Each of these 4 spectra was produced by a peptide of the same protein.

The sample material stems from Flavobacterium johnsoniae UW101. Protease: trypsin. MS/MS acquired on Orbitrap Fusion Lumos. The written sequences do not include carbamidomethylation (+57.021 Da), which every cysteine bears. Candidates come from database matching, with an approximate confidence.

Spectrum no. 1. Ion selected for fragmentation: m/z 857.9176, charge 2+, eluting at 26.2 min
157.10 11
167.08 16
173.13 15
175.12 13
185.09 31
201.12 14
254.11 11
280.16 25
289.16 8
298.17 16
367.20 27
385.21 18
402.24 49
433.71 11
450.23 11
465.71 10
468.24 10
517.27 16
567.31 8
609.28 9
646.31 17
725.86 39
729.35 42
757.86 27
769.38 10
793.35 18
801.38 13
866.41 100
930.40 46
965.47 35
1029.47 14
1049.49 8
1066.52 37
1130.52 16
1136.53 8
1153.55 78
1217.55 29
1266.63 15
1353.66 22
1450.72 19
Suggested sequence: ISPSLSTVHM[Oxidation]EDINR
Posterior probability: 0.99
What each peak is:
157.10 11 internal SP-CO
167.08 16 internal SP-H2O
173.13 15 a2
175.12 13 y1
185.09 31 internal SP
201.12 14 b2
254.11 11 none
280.16 25 b3-H2O
289.16 8 y2
298.17 16 b3
367.20 27 b4-H2O
385.21 18 b4
402.24 49 y3
433.71 11 y7-CH4SO++
450.23 11 none
465.71 10 y7++
468.24 10 none
517.27 16 y4
567.31 8 b6-H2O
609.28 9 y10++
646.31 17 y5
725.86 39 y13-CH4SO++
729.35 42 y6-CH4SO
757.86 27 y13++
769.38 10 y14-CH4SO++
793.35 18 y6
801.38 13 y14++
866.41 100 y7-CH4SO
930.40 46 y7
965.47 35 y8-CH4SO
1029.47 14 y8
1049.49 8 none
1066.52 37 y9-CH4SO
1130.52 16 y9
1136.53 8 none
1153.55 78 y10-CH4SO
1217.55 29 y10
1266.63 15 y11-CH4SO
1353.66 22 y12-CH4SO
1450.72 19 y13-CH4SO

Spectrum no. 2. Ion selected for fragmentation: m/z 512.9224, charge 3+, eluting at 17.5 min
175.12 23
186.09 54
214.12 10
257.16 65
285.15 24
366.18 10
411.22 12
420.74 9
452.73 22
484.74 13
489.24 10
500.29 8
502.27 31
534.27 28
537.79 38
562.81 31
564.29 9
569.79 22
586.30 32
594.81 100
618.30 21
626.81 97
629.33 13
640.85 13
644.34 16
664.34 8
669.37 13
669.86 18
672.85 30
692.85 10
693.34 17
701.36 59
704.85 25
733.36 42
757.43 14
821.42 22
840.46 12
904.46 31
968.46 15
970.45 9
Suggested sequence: AGGVNAVM[Oxidation]KEM[Oxidation]NKR
Posterior probability: 0.99
What each peak is:
175.12 23 y1
186.09 54 b3
214.12 10 internal VN
257.16 65 a4
285.15 24 b4
366.18 10 none
411.22 12 y6++
420.74 9 none
452.73 22 y7-CH4SO++
484.74 13 y7++
489.24 10 y13+++
500.29 8 y4-CH4SO
502.27 31 y8-CH4SO++
534.27 28 y8++
537.79 38 y9-CH4SO++
562.81 31 none
564.29 9 y4
569.79 22 y9++
586.30 32 none
594.81 100 y10-CH4SO++
618.30 21 y10-NH3++
626.81 97 y10++
629.33 13 y5-CH4SO
640.85 13 none
644.34 16 none
664.34 8 none
669.37 13 none
669.86 18 none
672.85 30 y12-CH4SO++
692.85 10 none
693.34 17 none
701.36 59 y13-CH4SO++
704.85 25 y12++
733.36 42 y13++
757.43 14 y6-CH4SO
821.42 22 y6
840.46 12 none
904.46 31 y7-CH4SO
968.46 15 y7
970.45 9 none

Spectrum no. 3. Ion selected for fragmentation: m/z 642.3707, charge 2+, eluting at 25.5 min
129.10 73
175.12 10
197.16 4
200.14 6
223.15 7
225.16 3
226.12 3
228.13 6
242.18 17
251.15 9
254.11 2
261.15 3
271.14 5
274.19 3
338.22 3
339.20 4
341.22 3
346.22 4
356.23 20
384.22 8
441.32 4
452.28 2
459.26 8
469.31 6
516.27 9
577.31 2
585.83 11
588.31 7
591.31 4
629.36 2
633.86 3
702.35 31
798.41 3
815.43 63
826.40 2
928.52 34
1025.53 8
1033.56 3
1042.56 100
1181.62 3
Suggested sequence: LKNILNENAVR
Posterior probability: 0.99
What each peak is:
129.10 73 none
175.12 10 y1
197.16 4 none
200.14 6 internal NI-CO
223.15 7 none
225.16 3 b2-NH3
226.12 3 none
228.13 6 internal NI
242.18 17 b2
251.15 9 none
254.11 2 none
261.15 3 none
271.14 5 none
274.19 3 y2
338.22 3 b3-H2O
339.20 4 b3-NH3
341.22 3 internal NIL
346.22 4 none
356.23 20 b3
384.22 8 none
441.32 4 a4
452.28 2 b4-NH3
459.26 8 y4
469.31 6 b4
516.27 9 none
577.31 2 y10-NH3++
585.83 11 y10++
588.31 7 y5
591.31 4 none
629.36 2 none
633.86 3 precursor-NH3++
702.35 31 y6
798.41 3 y7-NH3
815.43 63 y7
826.40 2 none
928.52 34 y8
1025.53 8 y9-NH3
1033.56 3 none
1042.56 100 y9
1181.62 3 none

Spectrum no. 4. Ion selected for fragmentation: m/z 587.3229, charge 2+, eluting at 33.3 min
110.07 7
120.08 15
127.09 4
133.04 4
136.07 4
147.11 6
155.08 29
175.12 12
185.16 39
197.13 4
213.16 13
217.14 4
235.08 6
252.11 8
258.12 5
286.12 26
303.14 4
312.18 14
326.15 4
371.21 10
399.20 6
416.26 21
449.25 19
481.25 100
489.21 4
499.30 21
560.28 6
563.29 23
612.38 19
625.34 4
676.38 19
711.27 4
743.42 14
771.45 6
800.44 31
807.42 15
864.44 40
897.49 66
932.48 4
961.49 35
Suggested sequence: IVPGMIM[Oxidation]GALR
Posterior probability: 0.99
What each peak is:
110.07 7 none
120.08 15 none
127.09 4 internal PG-CO
133.04 4 none
136.07 4 none
147.11 6 none
155.08 29 internal PG
175.12 12 y1
185.16 39 a2
197.13 4 internal VP
213.16 13 b2
217.14 4 none
235.08 6 none
252.11 8 none
258.12 5 none
286.12 26 internal PGM
303.14 4 none
312.18 14 none
326.15 4 none
371.21 10 none
399.20 6 internal PGMI
416.26 21 y4
449.25 19 y9-CH4SO++
481.25 100 y9++
489.21 4 none
499.30 21 y5-CH4SO
560.28 6 none
563.29 23 y5
612.38 19 y6-CH4SO
625.34 4 none
676.38 19 y6
711.27 4 none
743.42 14 y7-CH4SO
771.45 6 none
800.44 31 y8-CH4SO
807.42 15 y7
864.44 40 y8
897.49 66 y9-CH4SO
932.48 4 none
961.49 35 y9

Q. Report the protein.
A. Dihydroxy-acid dehydratase (ilvD, A5FEX8).

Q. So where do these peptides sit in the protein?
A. IVPGMIMGALR (122-132), LKNILNENAVR (251-261), ISPSLSTVHMEDINR (309-323), AGGVNAVMKEMNKR (324-337).

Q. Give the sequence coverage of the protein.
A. 9% (51 of 562 residues).